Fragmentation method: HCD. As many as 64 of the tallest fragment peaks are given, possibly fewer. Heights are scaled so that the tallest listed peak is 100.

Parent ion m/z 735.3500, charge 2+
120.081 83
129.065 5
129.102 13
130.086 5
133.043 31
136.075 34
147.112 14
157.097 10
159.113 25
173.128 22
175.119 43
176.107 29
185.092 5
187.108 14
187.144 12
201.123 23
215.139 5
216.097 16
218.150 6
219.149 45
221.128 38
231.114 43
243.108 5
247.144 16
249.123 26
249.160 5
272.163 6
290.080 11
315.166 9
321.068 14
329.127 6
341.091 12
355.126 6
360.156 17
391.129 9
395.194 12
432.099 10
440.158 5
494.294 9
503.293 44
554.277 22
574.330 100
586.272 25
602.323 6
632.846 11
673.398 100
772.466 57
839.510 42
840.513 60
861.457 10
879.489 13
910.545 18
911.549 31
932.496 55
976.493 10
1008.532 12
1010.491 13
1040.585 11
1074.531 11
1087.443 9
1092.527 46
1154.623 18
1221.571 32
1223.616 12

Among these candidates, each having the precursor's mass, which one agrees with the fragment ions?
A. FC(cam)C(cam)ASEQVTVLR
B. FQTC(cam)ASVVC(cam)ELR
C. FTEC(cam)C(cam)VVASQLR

Chosen: C (FTEC(cam)C(cam)VVASQLR).

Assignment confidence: confident, 99%
Matched peaks: immonium F 120.081; immonium C(cam) 133.043; y1+ 175.119; internal SQ 216.097; a2+ 221.128; b2-H2O+ 231.114; b2+ 249.123; internal EC(cam) 290.080; internal C(cam)C(cam) 321.068; b3-H2O+ 360.156; internal TEC(cam) 391.129; y4+ 503.293; y5+ 574.330; y6+ 673.398; y7+ 772.466; y8+ 932.496; y9+ 1092.527; y10+ 1221.571